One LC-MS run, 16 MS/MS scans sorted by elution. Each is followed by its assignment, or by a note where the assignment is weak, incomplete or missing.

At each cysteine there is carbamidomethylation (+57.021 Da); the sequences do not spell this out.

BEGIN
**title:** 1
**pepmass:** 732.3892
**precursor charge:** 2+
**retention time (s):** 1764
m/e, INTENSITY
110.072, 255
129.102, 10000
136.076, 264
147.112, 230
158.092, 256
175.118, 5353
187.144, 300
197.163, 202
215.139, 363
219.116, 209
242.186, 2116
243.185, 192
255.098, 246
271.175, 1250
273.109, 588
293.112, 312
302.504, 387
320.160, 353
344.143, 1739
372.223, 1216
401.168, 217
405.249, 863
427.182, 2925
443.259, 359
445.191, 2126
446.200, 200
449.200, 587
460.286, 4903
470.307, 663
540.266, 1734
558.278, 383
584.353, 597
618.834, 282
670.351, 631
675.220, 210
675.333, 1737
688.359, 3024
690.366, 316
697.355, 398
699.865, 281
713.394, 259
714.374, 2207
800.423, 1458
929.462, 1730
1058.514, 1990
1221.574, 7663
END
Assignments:
ion	m/z
y1+ +R	175.118
y4+ +PVV	470.307
y5+ +N	584.353
y6+ +E	713.394
y7+ +S	800.423
y8+ +E	929.462
y9+ +E	1058.514
y10+ +Y	1221.574
y11++ +K	675.333
b2+ +IK	242.186
b3+ +Y	405.249
y1-NH3+	158.092
immonium Y	136.076
Possible peptides: {"IKYEESENPVVR selected as M+1": "90%"}
PTMs: none | Matched intensity: 39%

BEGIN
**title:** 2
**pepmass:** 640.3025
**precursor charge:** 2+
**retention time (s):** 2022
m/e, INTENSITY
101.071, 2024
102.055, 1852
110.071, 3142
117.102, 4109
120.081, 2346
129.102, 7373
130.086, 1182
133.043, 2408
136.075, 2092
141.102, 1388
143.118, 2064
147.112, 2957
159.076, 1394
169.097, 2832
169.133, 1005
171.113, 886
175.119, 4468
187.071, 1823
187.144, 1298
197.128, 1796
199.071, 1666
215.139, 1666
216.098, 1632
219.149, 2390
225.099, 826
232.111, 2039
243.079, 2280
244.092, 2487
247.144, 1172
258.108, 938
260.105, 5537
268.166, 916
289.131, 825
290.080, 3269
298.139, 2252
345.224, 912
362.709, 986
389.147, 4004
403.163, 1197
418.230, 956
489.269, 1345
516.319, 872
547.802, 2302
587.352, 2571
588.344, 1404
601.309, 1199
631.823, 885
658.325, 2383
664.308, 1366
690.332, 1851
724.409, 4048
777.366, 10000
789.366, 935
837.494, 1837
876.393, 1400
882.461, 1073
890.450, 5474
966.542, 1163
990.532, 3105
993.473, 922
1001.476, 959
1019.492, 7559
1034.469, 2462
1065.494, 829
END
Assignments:
ion	m/z
y1+ +R	175.119
y3+ +GL	345.224
y6+ +CNA	690.332
y7+ +S	777.366
y8+ +I	890.450
y9+ +E	1019.492
b2+ +VC	260.105
b3+ +E	389.147
y9-H2O+	1001.476
a2+	232.111
int. CEI	403.163
immonium E	102.055
immonium C(cam)	133.043
Possible peptides: {"VCEISCNAGLR selected as M+1": "99%"}
PTMs: only the fixed ones | Matched intensity: 33%

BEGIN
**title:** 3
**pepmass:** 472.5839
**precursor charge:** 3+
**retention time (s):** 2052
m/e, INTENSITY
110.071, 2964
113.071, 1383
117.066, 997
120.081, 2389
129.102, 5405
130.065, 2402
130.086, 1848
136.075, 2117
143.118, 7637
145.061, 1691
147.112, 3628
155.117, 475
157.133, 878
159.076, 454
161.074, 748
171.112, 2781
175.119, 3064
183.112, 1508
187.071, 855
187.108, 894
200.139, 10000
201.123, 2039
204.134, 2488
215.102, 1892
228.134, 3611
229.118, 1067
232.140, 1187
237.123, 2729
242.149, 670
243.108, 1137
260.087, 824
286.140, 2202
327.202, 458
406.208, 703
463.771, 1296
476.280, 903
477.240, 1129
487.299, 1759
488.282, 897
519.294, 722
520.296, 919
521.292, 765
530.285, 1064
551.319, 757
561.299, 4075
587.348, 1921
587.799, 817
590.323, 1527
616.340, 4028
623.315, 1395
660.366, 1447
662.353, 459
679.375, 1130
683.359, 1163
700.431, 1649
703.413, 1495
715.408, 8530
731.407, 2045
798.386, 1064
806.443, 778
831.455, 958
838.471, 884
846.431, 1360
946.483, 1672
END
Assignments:
ion	m/z
y1+ +K	147.112
y2+ +G	204.134
y8+	831.455
y9+ +N[Deamidated]	946.483
y10++ +L	530.285
y11++ +D	587.799
y12++ +A	623.315
b2+ +AV	171.112
b3+ +A	242.149
y1-H2O+	129.102
y1-NH3+	130.086
y2-NH3+	187.108
a2+	143.118
int. VAD	286.140
Possible peptides: {"AVADLN[Deamidated]GKEIAEGK": "98%"}
PTMs: deamidation on N6 | Matched intensity: 27%

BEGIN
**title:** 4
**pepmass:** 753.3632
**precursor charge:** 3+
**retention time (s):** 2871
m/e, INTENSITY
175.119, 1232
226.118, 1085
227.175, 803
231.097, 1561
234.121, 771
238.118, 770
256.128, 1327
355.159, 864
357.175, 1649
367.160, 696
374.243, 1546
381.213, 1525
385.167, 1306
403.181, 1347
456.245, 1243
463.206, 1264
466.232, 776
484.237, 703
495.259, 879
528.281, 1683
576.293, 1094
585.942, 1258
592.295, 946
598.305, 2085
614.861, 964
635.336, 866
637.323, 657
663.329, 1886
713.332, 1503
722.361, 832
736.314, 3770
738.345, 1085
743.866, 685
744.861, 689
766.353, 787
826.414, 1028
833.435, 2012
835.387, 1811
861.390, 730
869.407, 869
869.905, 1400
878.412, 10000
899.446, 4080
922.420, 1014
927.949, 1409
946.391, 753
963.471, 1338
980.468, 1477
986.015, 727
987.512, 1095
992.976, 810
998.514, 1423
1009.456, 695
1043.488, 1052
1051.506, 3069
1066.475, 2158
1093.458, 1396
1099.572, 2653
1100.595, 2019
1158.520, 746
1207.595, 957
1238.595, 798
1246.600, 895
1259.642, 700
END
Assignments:
ion	m/z
y1+ +R	175.119
y5+	598.305
y6+ +D	713.332
y7+ +L	826.414
y8+ +H	963.471
y10+ +FQ	1238.595
y14++	878.412
y15++ +V	927.949
b4+	403.181
y14-H2O++	869.407
y14-NH3++	869.905
b3-H2O+	256.128
b4-H2O+	385.167
b5-H2O+	484.237
int. PQE	355.159
Possible peptides: {"ATTEVPQEYFQHLDHTGQR selected as M+1": "90%"}
PTMs: none | Matched intensity: 30%

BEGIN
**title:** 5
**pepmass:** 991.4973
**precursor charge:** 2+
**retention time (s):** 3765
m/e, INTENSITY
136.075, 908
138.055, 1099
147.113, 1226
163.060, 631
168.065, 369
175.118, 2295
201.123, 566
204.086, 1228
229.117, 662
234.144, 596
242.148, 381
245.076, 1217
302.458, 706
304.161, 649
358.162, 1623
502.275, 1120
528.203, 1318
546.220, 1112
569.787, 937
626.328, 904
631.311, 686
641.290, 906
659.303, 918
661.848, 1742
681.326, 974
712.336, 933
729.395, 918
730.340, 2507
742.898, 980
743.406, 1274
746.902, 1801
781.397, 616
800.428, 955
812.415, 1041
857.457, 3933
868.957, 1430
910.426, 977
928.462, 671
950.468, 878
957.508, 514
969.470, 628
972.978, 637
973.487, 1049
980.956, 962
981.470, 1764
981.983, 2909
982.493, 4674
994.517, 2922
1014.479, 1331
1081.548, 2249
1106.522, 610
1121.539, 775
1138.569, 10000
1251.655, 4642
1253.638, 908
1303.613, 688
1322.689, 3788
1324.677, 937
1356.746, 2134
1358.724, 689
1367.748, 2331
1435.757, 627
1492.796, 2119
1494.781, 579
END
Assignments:
ion	m/z
y1+ +R	175.118
y4+ +QQA	502.275
y6+ +NI	729.395
y7+ +A	800.428
y8+ +G	857.457
y9+ +H	994.517
y10+ +S	1081.548
y11+ +G	1138.569
y11++	569.787
y12+ +I	1251.655
y12++	626.328
y13+ +A	1322.689
y13++	661.848
y14+ +L	1435.757
y15+ +G	1492.796
y15++	746.902
y16++ +M	812.415
y17++ +L	868.957
b2+ +ED	245.076
b3+ +L	358.162
b5+ +MG	546.220
b6+ +L	659.303
b7+ +A	730.340
y11-NH3+	1121.539
b5-H2O+	528.203
b6-H2O+	641.290
b7-H2O+	712.336
b10-H2O+	969.470
b11-H2O+	1106.522
a6+	631.311
precursor-H2O++	981.983
precursor-NH3++	982.493
int. DL-CO	201.123
int. DL	229.117
int. IQ	242.148
Possible peptides: {"EDLMGLAIGSHGANIQQAR selected as M+1": "99%"}
PTMs: none | Matched intensity: 70%

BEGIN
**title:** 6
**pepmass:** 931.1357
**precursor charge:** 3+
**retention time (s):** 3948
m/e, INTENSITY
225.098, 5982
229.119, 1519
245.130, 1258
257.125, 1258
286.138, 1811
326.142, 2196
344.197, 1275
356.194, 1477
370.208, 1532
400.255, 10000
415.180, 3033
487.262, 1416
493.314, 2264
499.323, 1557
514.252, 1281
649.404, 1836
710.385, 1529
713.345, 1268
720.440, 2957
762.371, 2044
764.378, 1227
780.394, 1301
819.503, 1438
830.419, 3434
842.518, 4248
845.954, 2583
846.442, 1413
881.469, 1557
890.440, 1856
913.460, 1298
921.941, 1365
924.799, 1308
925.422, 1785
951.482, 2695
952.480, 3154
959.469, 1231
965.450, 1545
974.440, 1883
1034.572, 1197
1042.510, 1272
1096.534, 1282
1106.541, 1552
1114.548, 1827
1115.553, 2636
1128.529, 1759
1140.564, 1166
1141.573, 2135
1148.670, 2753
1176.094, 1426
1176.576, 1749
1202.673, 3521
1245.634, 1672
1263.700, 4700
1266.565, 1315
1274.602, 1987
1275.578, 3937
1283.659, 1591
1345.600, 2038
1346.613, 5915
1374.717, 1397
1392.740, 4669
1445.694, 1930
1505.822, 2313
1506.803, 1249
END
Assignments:
ion	m/z
y4+	400.255
y5+ +V	499.323
y8+ +PFV	842.518
y21++	1141.573
b2+ +SH	225.098
b3+ +T	326.142
b8+	780.394
b10-H2O++	514.252
int. VPF	344.197
Possible peptides: {"SHTLAAQAHQTGHFTDM[Oxidation]VPFVVPGVK": "40%", "something else": "60%"}

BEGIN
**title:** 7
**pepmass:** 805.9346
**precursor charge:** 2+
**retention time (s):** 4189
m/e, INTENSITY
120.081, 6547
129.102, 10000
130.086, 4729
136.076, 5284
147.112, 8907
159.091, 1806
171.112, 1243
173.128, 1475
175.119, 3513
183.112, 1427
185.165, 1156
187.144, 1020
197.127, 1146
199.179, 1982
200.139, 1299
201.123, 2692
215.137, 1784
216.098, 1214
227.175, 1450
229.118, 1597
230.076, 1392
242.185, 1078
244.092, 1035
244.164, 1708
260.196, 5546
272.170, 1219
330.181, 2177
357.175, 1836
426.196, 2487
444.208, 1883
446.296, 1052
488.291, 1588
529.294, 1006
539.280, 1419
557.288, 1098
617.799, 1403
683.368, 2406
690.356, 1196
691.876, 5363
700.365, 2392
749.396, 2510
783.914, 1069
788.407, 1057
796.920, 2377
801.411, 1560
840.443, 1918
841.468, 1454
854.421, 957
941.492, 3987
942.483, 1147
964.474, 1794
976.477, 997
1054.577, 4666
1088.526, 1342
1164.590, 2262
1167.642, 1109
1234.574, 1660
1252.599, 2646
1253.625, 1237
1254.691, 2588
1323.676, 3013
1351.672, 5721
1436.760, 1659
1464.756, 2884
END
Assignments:
ion	m/z
y1+ +K	147.112
y2+ +I	260.196
y4+ +SV	446.296
y8+	840.443
y9+ +T	941.492
y10+ +L	1054.577
y11+ +I	1167.642
y12+ +S	1254.691
y13++ +Q	691.876
y14++ +D	749.396
b2+ +ID	229.118
b3+ +Q	357.175
b4+ +S	444.208
b5+ +I	557.288
b12+	1252.599
b13+ +V	1351.672
b14+ +I	1464.756
y1-H2O+	129.102
y1-NH3+	130.086
y2-H2O+	242.185
y13-NH3++	683.368
b4-H2O+	426.196
b5-H2O+	539.280
b12-H2O+	1234.574
a2+	201.123
a5+	529.294
a13+	1323.676
a14+	1436.760
precursor-H2O++	796.920
int. LT-CO	187.144
int. LT-H2O	197.127
int. IL-CO	199.179
int. LT	215.137
int. QS	216.098
int. IL	227.175
int. DQ	244.092
Possible peptides: {"IDQSILTGESVSVIK with a sodium ion in place of a proton (+21.982 Da) (unlocalised)": "90%"}

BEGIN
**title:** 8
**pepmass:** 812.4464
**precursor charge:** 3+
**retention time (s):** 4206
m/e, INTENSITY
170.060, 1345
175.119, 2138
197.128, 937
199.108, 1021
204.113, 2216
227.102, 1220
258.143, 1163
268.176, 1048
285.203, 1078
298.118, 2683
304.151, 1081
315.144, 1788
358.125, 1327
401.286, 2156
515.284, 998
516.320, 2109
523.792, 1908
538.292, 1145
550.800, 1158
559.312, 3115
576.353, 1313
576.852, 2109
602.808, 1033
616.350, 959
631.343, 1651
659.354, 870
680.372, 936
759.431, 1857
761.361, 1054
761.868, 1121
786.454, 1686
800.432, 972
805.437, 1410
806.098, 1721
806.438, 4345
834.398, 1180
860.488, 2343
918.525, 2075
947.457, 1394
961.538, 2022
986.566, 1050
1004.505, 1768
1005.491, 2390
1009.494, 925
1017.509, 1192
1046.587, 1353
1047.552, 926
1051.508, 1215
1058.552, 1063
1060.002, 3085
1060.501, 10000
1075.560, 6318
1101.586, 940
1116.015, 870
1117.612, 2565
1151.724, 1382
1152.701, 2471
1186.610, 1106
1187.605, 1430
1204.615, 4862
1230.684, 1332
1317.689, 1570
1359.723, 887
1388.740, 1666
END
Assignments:
ion	m/z
y1+ +R	175.119
y3+ +II	401.286
y4+ +D	516.320
y5+ +D	631.343
y6+ +K	759.431
y7+ +T	860.488
y8+ +T	961.538
y9+ +N	1075.560
y9++	538.292
y10+ +E	1204.615
y10++	602.808
y11+ +I	1317.689
y11++	659.354
y12+ +A	1388.740
b2+ +KR	285.203
b6+	805.437
b7+ +I	918.525
b8+ +Q	1046.587
b8++	523.792
b9+ +A	1117.612
b9++	559.312
b10+ +I	1230.684
b11+ +E	1359.723
b11++	680.372
b17++	1017.509
y9-NH3+	1058.552
y10-H2O+	1186.610
y10-NH3+	1187.605
b2-NH3+	268.176
b8-NH3++	515.284
b9-NH3++	550.800
precursor-H2O+++	806.098
precursor-NH3+++	806.438
int. PE-CO	199.108
int. PE	227.102
Possible peptides: {"KRPEFFIQAIENTTKDDIIR selected as M+1": "99%"}
PTMs: none | Matched intensity: 56%

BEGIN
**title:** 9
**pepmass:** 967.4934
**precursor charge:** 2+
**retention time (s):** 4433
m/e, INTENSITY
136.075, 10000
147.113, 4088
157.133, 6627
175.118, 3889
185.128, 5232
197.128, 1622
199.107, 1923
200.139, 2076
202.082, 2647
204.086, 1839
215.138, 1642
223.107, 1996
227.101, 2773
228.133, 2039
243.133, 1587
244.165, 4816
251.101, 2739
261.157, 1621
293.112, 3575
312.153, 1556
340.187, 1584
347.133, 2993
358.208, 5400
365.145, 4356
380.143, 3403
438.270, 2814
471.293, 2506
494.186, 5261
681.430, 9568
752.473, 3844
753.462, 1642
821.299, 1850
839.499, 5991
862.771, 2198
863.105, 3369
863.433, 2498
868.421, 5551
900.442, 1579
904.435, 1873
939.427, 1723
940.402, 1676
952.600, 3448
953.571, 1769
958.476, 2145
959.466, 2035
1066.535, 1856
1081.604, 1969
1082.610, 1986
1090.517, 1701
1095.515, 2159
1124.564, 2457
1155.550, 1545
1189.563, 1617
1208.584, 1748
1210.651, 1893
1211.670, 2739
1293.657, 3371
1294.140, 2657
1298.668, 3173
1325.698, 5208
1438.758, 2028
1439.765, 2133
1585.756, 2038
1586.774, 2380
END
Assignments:
ion	m/z
y1+ +K	147.113
y2+ +P	244.165
y3+ +N	358.208
y4+ +I	471.293
y6+ +PI	681.430
y7+ +A	752.473
y8+ +S	839.499
y11+ +EEL	1210.651
y12+ +D	1325.698
y13+ +I	1438.758
b2+ +NS	202.082
b3+ +Y	365.145
b4+ +E	494.186
b3-H2O+	347.133
int. IN-CO	200.139
int. EI-CO	215.138
int. SY-CO	223.107
int. IN	228.133
int. EI	243.133
int. SY	251.101
int. YE	293.112
int. SYE	380.143
int. PIIN	438.270
immonium Y	136.075
y13+ 13C	1439.765
Possible peptides: {"NSYEIDEELSAPIINPK selected as M+2": "99%"}
PTMs: none | Matched intensity: 50%

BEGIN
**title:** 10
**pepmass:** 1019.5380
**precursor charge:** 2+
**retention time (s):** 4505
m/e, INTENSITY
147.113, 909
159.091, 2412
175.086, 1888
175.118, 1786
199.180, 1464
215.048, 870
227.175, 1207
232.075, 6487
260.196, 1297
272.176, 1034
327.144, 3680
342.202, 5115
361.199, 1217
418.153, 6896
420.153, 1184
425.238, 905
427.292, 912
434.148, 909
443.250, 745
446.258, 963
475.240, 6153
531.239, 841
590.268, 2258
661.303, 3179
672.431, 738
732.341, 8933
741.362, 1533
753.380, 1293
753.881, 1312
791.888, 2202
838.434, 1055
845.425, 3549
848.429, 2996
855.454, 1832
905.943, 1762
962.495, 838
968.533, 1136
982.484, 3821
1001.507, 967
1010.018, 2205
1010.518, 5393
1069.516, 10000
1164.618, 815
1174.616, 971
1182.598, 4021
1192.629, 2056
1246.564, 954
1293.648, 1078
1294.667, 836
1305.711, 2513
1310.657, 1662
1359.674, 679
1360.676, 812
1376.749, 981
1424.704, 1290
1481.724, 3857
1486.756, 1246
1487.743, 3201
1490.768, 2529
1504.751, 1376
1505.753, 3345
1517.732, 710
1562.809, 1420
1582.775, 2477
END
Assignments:
ion	m/z
y1+ +R	175.118
y2+ +W	361.199
y3+ +N	475.240
y4+ +D	590.268
y5+ +A	661.303
y6+ +A	732.341
y7+ +I	845.425
y8+ +H	982.484
y9+ +S	1069.516
y10+ +I	1182.598
y11+ +Q	1310.657
y12+ +N	1424.704
y13+ +G	1481.724
y13++	741.362
y14+ +T	1582.775
y14++	791.888
y15++ +L	848.429
y16++ +D	905.943
b2+ +LL	227.175
b3+ +D	342.202
b8+	855.454
b9+ +I	968.533
b11+ +SH	1192.629
b12+ +I	1305.711
b13+ +A	1376.749
b15+ +AD	1562.809
b8-NH3+	838.434
b11-H2O+	1174.616
a2+	199.180
precursor-H2O++	1010.018
precursor-NH3++	1010.518
int. LDLT	443.250
immonium W	159.091
Possible peptides: {"LLDLTGNQISHIAADNWR selected as M+1": "99%"}
PTMs: none | Matched intensity: 64%

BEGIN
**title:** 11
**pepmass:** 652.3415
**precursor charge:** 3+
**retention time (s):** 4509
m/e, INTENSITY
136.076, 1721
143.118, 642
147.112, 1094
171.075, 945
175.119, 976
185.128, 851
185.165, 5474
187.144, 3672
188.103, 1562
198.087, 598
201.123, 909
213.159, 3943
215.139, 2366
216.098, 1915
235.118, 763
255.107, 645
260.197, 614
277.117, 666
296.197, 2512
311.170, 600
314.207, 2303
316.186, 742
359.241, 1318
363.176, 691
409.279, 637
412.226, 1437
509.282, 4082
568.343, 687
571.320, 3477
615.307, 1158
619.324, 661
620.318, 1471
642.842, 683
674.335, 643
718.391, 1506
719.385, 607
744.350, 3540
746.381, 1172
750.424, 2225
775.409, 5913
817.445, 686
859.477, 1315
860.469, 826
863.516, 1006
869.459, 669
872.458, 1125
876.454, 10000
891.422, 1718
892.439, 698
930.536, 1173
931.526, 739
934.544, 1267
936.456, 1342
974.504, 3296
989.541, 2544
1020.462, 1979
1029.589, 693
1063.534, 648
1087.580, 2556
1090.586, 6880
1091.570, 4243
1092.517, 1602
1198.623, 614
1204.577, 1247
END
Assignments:
ion	m/z
y1+ +K	147.112
y3+ +HQ	412.226
y4+ +P	509.282
y6+ +LQ	750.424
y7+ +L	863.516
y8+ +A	934.544
b5+	615.307
b6+ +E	744.350
b7+ +F	891.422
b8+ +E	1020.462
b10+ +AL	1204.577
y5-NH3+	620.318
Possible peptides: {"RSELEEFEALLQPHQK selected as M+1": "99%"}
PTMs: none | Matched intensity: 19%

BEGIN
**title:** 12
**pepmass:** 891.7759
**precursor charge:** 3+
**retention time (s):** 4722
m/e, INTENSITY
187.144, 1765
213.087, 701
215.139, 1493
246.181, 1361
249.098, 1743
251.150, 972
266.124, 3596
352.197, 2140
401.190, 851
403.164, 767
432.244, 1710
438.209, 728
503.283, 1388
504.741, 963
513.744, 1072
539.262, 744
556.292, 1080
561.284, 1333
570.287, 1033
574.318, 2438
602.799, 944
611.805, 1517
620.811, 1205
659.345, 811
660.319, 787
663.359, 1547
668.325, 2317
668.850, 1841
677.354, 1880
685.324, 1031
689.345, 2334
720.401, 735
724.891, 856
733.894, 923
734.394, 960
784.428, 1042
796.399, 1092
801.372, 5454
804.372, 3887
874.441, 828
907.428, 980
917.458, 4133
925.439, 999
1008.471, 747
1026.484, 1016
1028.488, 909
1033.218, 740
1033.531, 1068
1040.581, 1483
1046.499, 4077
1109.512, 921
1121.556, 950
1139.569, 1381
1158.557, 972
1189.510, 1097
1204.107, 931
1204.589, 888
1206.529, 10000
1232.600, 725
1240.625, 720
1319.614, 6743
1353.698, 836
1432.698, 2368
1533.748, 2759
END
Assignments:
ion	m/z
y2+ +VK	246.181
y4+ +GE	432.244
y5+ +A	503.283
y6+ +A	574.318
y7+ +D	689.345
y8+ +D	804.372
y9+ +L	917.458
y10+ +E	1046.499
y11+ +C	1206.529
y12+ +L	1319.614
y13+ +L	1432.698
y14+ +T	1533.748
y16++ +TI	874.441
y22++	1204.107
b2+ +HQ	266.124
b4+ +TA	438.209
b5+ +T	539.262
b7+ +EK	796.399
b8+ +E	925.439
b9+ +T	1026.484
b9++	513.744
b10+ +I	1139.569
b10++	570.287
b11+ +T	1240.625
b11++	620.811
b12+ +L	1353.698
b12++	677.354
b13++ +L	733.894
y10-H2O+	1028.488
y11-NH3+	1189.510
b2-NH3+	249.098
b8-H2O+	907.428
b9-H2O+	1008.471
b9-H2O++	504.741
b10-H2O+	1121.556
b10-H2O++	561.284
b11-H2O++	611.805
b13-H2O++	724.891
int. TI-CO	187.144
int. TI	215.139
int. LCE	403.164
b13++ 13C	734.394
Possible peptides: {"HQTATEKETITLLCELDDAAGEVK selected as M+1": "99%"}
PTMs: only the fixed ones | Matched intensity: 73%

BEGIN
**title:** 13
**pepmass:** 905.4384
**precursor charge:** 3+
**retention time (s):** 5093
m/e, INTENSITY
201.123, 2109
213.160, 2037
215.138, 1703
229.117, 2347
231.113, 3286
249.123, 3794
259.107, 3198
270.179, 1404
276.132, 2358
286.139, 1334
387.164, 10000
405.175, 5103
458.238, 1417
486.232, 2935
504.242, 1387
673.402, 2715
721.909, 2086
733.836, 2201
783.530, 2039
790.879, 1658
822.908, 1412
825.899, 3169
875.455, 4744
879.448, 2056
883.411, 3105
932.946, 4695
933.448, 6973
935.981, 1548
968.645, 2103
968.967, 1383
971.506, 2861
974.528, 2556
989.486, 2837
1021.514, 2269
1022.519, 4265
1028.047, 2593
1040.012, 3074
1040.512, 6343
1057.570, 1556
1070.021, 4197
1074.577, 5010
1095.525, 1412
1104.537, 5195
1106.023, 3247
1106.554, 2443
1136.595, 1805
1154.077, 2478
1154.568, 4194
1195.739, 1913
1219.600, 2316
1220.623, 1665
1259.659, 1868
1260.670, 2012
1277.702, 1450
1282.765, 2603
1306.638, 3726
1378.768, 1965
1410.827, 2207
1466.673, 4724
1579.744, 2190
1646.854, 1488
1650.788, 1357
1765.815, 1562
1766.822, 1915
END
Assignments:
ion	m/z
y5+	673.402
y7+ +SD	875.455
y8+ +V	974.528
y10+ +NM	1219.600
y11+ +S	1306.638
y12+ +C	1466.673
y12++	733.836
y13+ +L	1579.744
y14+ +A	1650.788
y14++	825.899
y15+ +D	1765.815
y15++	883.411
y16++ +V	932.946
y17++ +I	989.486
y18++ +T	1040.012
y19++ +E	1104.537
y20++ +V	1154.077
b3+ +EFQ	405.175
b4+ +V	504.242
y19-H2O++	1095.525
b2-H2O+	259.107
b3-H2O+	387.164
b4-H2O+	486.232
a2+	249.123
int. VE-CO	201.123
int. IV	213.160
int. TI	215.138
int. VE	229.117
int. FQ	276.132
int. VDA	286.139
y16++ 13C	933.448
y18++ 13C	1040.512
y20++ 13C	1154.568
y15+ 13C	1766.822
Possible peptides: {"EFQVETIVDALCSNMVSDKEQLR selected as M+3": "99%"}
PTMs: only the fixed ones | Matched intensity: 62%

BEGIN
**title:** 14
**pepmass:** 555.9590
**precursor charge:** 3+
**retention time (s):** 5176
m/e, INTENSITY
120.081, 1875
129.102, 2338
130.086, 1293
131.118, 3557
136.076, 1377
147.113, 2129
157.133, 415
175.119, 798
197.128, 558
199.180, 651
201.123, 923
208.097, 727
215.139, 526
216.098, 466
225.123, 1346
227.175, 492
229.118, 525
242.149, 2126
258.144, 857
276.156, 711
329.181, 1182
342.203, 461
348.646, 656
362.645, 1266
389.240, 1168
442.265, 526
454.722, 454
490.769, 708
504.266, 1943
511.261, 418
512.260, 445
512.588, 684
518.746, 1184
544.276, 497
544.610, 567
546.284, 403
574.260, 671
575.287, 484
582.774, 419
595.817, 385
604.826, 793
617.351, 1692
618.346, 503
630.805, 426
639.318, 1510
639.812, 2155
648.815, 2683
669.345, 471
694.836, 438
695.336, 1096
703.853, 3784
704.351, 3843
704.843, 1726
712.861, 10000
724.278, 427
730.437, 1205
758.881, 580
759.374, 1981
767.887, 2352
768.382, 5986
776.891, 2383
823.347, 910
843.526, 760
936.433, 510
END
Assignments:
ion	m/z
y1+ +K	147.113
y2+ +E	276.156
y3+ +L	389.240
y4+ +D	504.266
y5+ +I	617.351
y6+ +I	730.437
y7+ +L	843.526
y10++ +VE[Cation:Ca]V	604.826
y11++ +E	669.345
y12++ +S	712.861
y13++ +Q	776.891
b2+ +LQ	242.149
b3+ +S	329.181
b6+ +EVE[Cation:Ca]	724.278
b7+ +V	823.347
b8+ +L	936.433
y1-H2O+	129.102
y1-NH3+	130.086
y2-H2O+	258.144
y9-H2O++	546.284
y10-H2O++	595.817
y12-H2O++	703.853
y12-NH3++	704.351
y13-H2O++	767.887
y13-NH3++	768.382
b2-NH3+	225.123
int. LI-CO	199.180
int. EV-CO	201.123
int. QS	216.098
int. LI	227.175
int. EV	229.118
int. IID	342.203
Possible peptides: {"LQSEVEVLIIDLEK, carrying a calcium ion in place of two protons (+37.947 Da) at an undetermined site": "90%"}

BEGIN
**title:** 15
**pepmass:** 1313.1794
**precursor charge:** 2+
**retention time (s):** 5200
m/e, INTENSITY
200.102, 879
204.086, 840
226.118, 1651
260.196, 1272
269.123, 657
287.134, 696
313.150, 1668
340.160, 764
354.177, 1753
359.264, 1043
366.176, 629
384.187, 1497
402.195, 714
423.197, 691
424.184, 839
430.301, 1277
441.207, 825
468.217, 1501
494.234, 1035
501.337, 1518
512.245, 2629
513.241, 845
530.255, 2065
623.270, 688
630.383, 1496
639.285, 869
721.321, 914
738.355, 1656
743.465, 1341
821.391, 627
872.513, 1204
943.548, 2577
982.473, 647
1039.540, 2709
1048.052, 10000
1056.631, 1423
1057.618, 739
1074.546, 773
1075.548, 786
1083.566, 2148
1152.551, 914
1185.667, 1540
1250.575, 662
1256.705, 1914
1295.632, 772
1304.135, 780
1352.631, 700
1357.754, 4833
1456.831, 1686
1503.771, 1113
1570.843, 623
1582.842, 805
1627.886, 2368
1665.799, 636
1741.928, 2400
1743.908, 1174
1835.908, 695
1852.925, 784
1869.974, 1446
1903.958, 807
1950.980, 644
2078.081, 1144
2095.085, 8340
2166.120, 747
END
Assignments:
ion	m/z
y2+ +LK	260.196
y3+ +V	359.264
y4+ +A	430.301
y5+ +A	501.337
y6+ +E	630.383
y7+ +L	743.465
y8+ +E	872.513
y9+ +A	943.548
y10+ +I	1056.631
y11+ +E	1185.667
y12+ +A	1256.705
y13+ +T	1357.754
y14+ +V	1456.831
y16+ +GN	1627.886
y17+ +N	1741.928
y18+ +Q	1869.974
y20+ +PQ	2095.085
y20++	1048.052
y21+ +A	2166.120
y21++	1083.566
b2+ +AQ	200.102
b3+ +S	287.134
b6+ +ATA	530.255
y20-NH3+	2078.081
y20-NH3++	1039.540
b3-H2O+	269.123
b4-H2O+	340.160
b5-H2O+	441.207
b6-H2O+	512.245
b13-NH3+	1250.575
int. PQ	226.118
int. PQQ	354.177
int. PQQN	468.217
int. PQQNGN	639.285
Possible peptides: {"AQSATAPQQNGNVTAEIAELEAAVLK selected as M+1": "99%"}
PTMs: none | Matched intensity: 73%

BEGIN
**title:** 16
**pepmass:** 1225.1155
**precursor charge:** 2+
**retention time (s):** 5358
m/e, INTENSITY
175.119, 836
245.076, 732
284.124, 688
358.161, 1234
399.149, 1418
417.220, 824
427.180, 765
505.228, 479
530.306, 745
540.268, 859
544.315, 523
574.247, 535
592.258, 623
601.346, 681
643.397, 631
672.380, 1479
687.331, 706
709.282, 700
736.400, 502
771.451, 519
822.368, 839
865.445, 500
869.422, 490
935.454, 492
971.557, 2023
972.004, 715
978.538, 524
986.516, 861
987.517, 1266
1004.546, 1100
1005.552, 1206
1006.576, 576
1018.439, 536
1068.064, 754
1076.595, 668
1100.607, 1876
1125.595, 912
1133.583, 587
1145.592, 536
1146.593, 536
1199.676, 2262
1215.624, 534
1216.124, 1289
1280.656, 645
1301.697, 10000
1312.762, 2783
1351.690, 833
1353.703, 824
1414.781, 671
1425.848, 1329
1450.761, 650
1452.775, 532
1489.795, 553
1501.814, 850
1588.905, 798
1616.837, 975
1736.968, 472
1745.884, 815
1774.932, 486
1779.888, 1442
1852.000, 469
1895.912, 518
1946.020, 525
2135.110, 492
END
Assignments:
ion	m/z
y1+ +R	175.119
y4+ +LQQ	544.315
y5+ +V	643.397
y9+	971.557
y10+ +E	1100.607
y11+ +V	1199.676
y12+ +I	1312.762
y13+ +I	1425.848
y14+ +Y	1588.905
precursor-H2O++	1216.124
int. GEP	284.124
int. PGED	399.149
int. PGEDFY	709.282
Possible peptides: {"Q[Deamidated]GEPGEDFYIIVEGTAVVLQQR": "85%", "something else": "15%"}
PTMs: deamidation on Q1 | Matched intensity: 27%

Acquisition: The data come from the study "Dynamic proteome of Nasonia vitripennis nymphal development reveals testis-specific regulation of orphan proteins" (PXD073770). The sample was sourced from Nasonia vitripennis. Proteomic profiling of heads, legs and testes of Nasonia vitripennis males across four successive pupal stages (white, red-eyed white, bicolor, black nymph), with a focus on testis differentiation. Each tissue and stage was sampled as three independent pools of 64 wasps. Digested with trypsin. The instrument was Q Exactive HF.